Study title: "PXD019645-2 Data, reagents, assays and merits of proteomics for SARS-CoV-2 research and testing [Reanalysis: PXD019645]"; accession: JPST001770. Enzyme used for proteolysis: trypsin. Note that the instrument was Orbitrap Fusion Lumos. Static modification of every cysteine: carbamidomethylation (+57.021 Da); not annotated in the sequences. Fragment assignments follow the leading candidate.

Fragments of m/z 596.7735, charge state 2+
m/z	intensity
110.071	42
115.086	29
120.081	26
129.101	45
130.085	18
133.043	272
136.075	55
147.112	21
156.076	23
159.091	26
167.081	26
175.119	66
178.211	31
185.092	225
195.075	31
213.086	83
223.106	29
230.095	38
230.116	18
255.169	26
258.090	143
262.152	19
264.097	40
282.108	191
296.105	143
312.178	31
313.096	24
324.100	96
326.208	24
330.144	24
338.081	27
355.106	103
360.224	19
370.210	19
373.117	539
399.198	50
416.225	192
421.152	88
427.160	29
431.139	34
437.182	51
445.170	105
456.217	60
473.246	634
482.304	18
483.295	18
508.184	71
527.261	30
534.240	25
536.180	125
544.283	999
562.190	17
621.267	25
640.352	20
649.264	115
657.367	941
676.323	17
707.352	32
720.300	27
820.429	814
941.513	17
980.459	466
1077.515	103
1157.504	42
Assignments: y6 = 544.28; y7 = 657.37; y8 = 820.43; y5 = 473.25; b3 = 373.12; y9 = 980.46; imm(C(cam)) = 133.04; a2 = 185.09; y4 = 416.23; int(PC) = 258.09; int(CY-CO) = 296.11; b4 = 536.18; b5 = 649.26; b3-H2O = 355.11; y10 = 1077.52; int(CY) = 324.10; int(PCY) = 421.15; b2 = 213.09; a4 = 508.18; y1 = 175.12; y5-NH3 = 456.22; imm(Y) = 136.08; int(CYL) = 437.18; y4-NH3 = 399.20; int(PC-CO) = 230.10; b2-H2O = 195.08; y6-NH3 = 527.26; b6 = 720.30; a5 = 621.27; int(PCYL) = 534.24; y2 = 262.15
Peptide candidates:
- DPCYLAGPGSR, high
Modified residues: only the fixed ones
Calculated monoisotopic mass: 1191.5343 Da
Precursor error: -1.5 ppm
Cleavages seen: 9 of 10
Observed mass: 1191.532 Da